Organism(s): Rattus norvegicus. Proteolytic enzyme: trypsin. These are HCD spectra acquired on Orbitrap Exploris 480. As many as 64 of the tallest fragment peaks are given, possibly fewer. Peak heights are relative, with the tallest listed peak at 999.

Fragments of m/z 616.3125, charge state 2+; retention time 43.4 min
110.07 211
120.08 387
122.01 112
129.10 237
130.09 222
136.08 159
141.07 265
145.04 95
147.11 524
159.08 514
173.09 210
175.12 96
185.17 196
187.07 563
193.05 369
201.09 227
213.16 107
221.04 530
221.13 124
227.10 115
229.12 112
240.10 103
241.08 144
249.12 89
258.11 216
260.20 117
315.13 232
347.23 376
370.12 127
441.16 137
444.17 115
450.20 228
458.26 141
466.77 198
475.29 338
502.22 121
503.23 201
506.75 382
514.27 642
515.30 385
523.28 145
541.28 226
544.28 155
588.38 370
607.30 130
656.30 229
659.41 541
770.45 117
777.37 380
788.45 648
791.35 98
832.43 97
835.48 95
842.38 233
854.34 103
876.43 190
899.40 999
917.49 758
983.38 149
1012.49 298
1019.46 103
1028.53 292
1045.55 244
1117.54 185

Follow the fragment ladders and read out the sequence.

The precursor is at m/z 616.3125, its charge is 2+, and its neutral mass is 1230.610 Da.

y ions: C-terminus first, starting mass water plus a proton (19.018):
y1 147.11: +128.09 = K
y2 260.20: +113.09 = L/I
y3 347.23: +87.03 = S
y4 475.29: +128.06 = Q
y5 588.38: +113.09 = L/I
y6 659.41: +71.03 = A
y7 788.45: +129.04 = E
y8 917.49: +129.04 = E
y9 1045.55: +128.06 = Q
From the end of the y ladder to the whole peptide (MH+): 186.07 = a gap that could be W, or A + D, or E + G

Reading the b ions from the N-terminus, with a proton (1.007) as the start:
b(n) 187.07: +186.06 = a gap that could be W, or A + D, or E + G
b(n) 315.13: +128.06 = Q
b(n) 444.17: +129.04 = E

Partial sequence: <186.06>QEEALQSLK. I and L are not distinguished.

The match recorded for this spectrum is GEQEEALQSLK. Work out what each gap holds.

- GE: calculated 186.064, observed 186.06
Its calculated mass is 1230.609 Da, and the precursor gives 1230.610.

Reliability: confident
Explained peaks:
147.11  y1
260.20  y2
347.23  y3
475.29  y4
588.38  y5
659.41  y6
788.45  y7
917.49  y8
1045.55  y9
523.28  y9²⁺
187.07  b2
315.13  b3
444.17  b4
129.10  y1-H2O
130.09  y1-NH3
458.26  y4-NH3
770.45  y7-H2O
1028.53  y9-NH3
514.27  y9-H2O²⁺
159.08  a2
607.30  precursor-H2O²⁺
173.09  int(EA-CO)
201.09  int(EA)
240.10  int(EQ-H2O)
258.11  int(EQ)
Looks chimeric with: C[Methylthio]ALGWDHQEK [z=2] - b2 221.04, y4 541.28, y5 656.30, y6 842.38, y7 899.40, y8 1012.49